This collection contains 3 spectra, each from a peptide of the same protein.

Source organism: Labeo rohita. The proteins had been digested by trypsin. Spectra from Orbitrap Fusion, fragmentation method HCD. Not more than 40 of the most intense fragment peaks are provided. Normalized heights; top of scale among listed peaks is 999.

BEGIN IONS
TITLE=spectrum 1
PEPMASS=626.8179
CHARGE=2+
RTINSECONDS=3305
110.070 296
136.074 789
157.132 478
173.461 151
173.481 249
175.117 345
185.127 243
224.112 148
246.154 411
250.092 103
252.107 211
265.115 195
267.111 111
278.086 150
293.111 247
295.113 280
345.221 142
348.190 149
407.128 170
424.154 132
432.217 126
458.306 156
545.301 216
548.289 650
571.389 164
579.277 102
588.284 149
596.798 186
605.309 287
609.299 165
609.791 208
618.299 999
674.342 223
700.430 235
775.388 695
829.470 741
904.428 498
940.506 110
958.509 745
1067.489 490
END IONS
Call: [+43.0058]-NHEEELLAVR
Estimated confidence: highly likely
What each peak is: 618.299 -> p-NH3^2, 958.509 -> y8, 829.470 -> y7, 548.289 -> y9^2, 157.132 -> internal-LA-CO, 175.117 -> y1, 110.070 -> imm H, 295.113 -> b2, 185.127 -> internal-LA, 700.430 -> y6, 407.128 -> b3-NH3, 571.389 -> y5, 458.306 -> y4, 278.086 -> b2-NH3, 345.221 -> y3, 424.154 -> b3, 940.506 -> y8-H2O

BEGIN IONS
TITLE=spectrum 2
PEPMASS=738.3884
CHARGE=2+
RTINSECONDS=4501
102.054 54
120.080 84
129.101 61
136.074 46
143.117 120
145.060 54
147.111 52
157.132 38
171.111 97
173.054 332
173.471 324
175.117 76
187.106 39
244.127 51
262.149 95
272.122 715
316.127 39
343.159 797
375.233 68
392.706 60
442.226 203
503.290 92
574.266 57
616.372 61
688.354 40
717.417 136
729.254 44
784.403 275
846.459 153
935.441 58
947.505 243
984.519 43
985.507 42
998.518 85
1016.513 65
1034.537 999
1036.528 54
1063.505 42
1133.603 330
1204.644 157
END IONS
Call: [+43.0058]-EVAVSTETLQISR
Estimated confidence: highly likely
What each peak is: 1034.537 -> y9, 343.159 -> b3, 272.122 -> b2, 173.054 -> b1, 1133.603 -> y10, 947.505 -> y8, 442.226 -> b4, 1204.644 -> y11, 846.459 -> y7, 717.417 -> y6, 143.117 -> internal-VA-CO, 171.111 -> internal-VA, 262.149 -> y2, 503.290 -> y4, 175.117 -> y1, 375.233 -> y3, 616.372 -> y5, 145.060 -> a1, 102.054 -> imm E, 244.127 -> a2, 187.106 -> internal-VS

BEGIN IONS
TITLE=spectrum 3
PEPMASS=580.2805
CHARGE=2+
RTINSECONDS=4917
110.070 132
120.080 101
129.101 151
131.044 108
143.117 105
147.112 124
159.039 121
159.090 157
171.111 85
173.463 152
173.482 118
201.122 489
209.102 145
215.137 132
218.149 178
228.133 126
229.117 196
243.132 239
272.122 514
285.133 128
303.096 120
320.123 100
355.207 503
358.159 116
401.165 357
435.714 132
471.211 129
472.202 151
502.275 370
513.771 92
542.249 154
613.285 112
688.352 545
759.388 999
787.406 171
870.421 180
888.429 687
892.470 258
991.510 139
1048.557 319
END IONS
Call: [+43.0058]-DLEAWFHAK
Estimated confidence: highly likely
What each peak is: 759.388 -> y6, 888.429 -> y7, 688.352 -> y5, 272.122 -> b2, 355.207 -> y3, 201.122 -> y2-NH3, 502.275 -> y4, 401.165 -> b3, 243.132 -> internal-LE, 870.421 -> y7-H2O, 218.149 -> y2, 159.090 -> imm W, 542.249 -> internal-AWFH, 472.202 -> b4, 129.101 -> y1-H2O, 209.102 -> internal-HA, 110.070 -> imm H, 215.137 -> internal-LE-CO, 435.714 -> y7-H2O^2, 471.211 -> internal-WFH, 285.133 -> internal-FH, 147.112 -> y1, 159.039 -> b1, 131.044 -> a1, 120.080 -> imm F

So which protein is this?
Type I cytoskeletal 13-like protein (ROHU_035635, A0A498LA53).

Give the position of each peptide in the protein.
NHEEELLAVR (218-227), DLEAWFHAK (267-275), EVAVSTETLQISR (282-294).

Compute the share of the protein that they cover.
32 of 434 residues, which is 7%.